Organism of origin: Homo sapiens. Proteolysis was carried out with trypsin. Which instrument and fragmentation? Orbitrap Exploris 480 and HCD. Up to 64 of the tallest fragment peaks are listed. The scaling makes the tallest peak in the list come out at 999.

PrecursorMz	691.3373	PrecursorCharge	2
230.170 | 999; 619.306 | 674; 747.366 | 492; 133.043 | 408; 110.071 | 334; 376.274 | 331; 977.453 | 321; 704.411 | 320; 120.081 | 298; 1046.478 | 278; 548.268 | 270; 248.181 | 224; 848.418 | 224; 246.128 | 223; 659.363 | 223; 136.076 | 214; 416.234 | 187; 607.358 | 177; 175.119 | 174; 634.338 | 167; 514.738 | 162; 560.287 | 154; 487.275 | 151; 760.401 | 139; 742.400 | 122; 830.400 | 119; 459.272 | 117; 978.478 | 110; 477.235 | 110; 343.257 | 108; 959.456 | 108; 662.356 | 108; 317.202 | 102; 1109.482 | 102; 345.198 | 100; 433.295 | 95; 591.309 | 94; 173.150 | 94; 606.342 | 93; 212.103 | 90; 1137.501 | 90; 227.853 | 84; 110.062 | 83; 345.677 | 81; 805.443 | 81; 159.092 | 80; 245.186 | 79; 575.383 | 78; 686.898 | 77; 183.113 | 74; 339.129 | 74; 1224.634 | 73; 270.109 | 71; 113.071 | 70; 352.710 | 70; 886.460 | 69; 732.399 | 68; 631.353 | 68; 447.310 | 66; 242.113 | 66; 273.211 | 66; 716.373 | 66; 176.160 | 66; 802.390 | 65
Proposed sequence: [+229.1629]-SC[+57.0215]AAAGTEC[+57.0215]LI
Conf.: confident, 99%
Competing matches: none found
Calculated mass: 1380.6580 Da
Mass error: +1.5 ppm
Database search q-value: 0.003
Protein: Trypsin (P00761)
Residues: 116-126
Specificity: one end was not made by the enzyme
Fragment assignments: imm(C(cam)) (133.043); cleaved tag (230.170); y2 (245.186); b1 (317.202); b2 (477.235); b3 (548.268); a4 (591.309); b4 (619.306); b6 (747.366); b7-H2O (830.400); b7 (848.418); b8-H2O (959.456); b8 (977.453); b9 (1137.501)